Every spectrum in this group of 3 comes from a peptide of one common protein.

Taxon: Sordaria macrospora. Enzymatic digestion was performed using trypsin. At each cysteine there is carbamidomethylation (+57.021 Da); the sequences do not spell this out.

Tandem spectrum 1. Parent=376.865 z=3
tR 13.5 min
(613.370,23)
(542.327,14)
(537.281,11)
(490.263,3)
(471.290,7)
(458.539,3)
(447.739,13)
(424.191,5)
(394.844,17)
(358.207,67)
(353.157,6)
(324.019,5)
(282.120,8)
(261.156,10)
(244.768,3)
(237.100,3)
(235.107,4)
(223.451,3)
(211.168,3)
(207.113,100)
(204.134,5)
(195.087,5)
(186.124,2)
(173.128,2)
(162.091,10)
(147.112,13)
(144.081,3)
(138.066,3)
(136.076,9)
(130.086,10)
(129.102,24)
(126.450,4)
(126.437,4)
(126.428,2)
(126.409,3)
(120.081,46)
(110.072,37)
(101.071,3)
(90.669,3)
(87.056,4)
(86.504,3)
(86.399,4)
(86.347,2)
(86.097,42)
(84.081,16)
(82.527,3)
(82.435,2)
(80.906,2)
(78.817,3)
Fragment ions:
147.112 → y1
204.134 → y2
261.156 → y3
358.207 → y4
471.290 → y5
542.327 → y6
613.370 → y7
447.739 → y10++
235.107 → b2
129.102 → y1-H2O
130.086 → y1-NH3
186.124 → y2-H2O
207.113 → a2
195.087 → internal-GH
282.120 → internal-SGH
353.157 → internal-SGHA
84.081 → immonium K-NH3
86.097 → immonium L/I
110.072 → immonium H
120.081 → immonium F
Candidate: SFSGHAALPGGK
Certainty: high

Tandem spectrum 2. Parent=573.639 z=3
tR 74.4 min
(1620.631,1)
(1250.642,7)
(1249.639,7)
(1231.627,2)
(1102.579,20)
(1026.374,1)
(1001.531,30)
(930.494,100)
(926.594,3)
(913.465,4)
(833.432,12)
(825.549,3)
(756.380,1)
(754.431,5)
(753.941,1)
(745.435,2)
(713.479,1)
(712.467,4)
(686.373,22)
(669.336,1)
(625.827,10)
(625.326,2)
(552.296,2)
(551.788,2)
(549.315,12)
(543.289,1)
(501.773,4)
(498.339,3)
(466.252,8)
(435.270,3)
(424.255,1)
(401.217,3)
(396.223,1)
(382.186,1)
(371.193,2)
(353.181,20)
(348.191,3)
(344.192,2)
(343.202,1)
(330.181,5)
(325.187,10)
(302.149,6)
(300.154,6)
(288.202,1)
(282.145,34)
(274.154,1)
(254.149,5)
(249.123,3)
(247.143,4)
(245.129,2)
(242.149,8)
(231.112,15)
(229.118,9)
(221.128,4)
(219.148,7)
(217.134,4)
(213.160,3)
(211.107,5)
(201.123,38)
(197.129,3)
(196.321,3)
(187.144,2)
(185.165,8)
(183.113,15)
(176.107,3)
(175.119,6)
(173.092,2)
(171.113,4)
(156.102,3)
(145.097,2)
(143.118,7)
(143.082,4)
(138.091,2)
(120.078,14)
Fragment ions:
175.119 → y1
288.202 → y2
435.270 → y3
549.315 → y4
686.373 → y5
833.432 → y6
930.494 → y7
1001.531 → y8
1102.579 → y9
551.788 → y9++
1249.639 → y10
625.326 → y10++
229.118 → b2
300.154 → b3
371.193 → b4
669.336 → y5-NH3
913.465 → y7-NH3
1231.627 → y10-H2O
211.107 → b2-H2O
282.145 → b3-H2O
353.181 → b4-H2O
201.123 → a2
143.082 → internal-AA
143.118 → internal-VA-CO
145.097 → internal-TA-CO
171.113 → internal-VA
173.092 → internal-TA
217.134 → internal-PF-CO
219.148 → internal-VF-CO
221.128 → internal-FT-CO
231.112 → internal-FT-H2O
242.149 → internal-VAA
245.129 → internal-PF
247.143 → internal-VF
249.123 → internal-FT
330.181 → internal-VFT-H2O
348.191 → internal-VFT
382.186 → internal-PFH
756.380 → internal-PFHNFL
120.078 → immonium F
1250.642 → y10 iso1
Candidate: EVAAVFTAPFHNFLR
Certainty: high

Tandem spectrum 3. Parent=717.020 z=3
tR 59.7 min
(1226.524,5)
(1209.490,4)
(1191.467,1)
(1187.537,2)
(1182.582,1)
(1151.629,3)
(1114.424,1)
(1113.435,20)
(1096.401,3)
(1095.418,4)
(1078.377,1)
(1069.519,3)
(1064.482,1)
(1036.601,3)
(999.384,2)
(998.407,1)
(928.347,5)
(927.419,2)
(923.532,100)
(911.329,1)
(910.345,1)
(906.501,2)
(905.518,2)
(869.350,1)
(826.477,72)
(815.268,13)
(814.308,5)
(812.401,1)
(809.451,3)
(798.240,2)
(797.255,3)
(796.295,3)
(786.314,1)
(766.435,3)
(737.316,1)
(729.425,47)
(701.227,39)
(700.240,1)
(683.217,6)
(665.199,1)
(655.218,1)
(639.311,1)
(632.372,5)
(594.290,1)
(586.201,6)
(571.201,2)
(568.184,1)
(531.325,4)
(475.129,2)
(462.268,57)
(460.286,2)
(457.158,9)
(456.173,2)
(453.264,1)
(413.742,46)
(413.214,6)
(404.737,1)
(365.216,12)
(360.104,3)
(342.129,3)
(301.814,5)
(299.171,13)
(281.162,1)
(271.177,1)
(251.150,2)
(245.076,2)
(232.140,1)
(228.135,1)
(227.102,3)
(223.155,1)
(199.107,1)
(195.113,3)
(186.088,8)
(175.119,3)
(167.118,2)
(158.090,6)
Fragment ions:
175.119 → y1
460.286 → y4
531.325 → y5
632.372 → y6
729.425 → y7
365.216 → y7++
826.477 → y8
413.742 → y8++
923.532 → y9
462.268 → y9++
186.088 → b2
299.171 → b3
413.214 → b4
639.311 → b6
998.407 → b9
1113.435 → b10
1226.524 → b11
809.451 → y8-NH3
404.737 → y8-H2O++
905.518 → y9-H2O
906.501 → y9-NH3
453.264 → y9-H2O++
281.162 → b3-H2O
737.316 → b7-NH3
1095.418 → b10-H2O
1096.401 → b10-NH3
1209.490 → b11-NH3
158.090 → a2
271.177 → a3
167.118 → internal-PP-CO
195.113 → internal-PP
199.107 → internal-PT
227.102 → internal-PE
228.135 → internal-IN
245.076 → internal-ED
342.129 → internal-PED
360.104 → internal-EDD
456.173 → internal-NPED
457.158 → internal-PEDD
475.129 → internal-DDED
586.201 → internal-PEDDE
701.227 → internal-PEDDED
Candidate: NAINPEDDEDLPPPTAALTR
Certainty: high

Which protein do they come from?
Nudix hydrolase domain-containing protein (SMACR_02994, A0A8S8ZYE7).

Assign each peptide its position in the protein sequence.
SFSGHAALPGGK (150-161), EVAAVFTAPFHNFLR (255-269), NAINPEDDEDLPPPTAALTR (338-357).

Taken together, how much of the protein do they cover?
Coverage: 47 of 444 residues, 11%.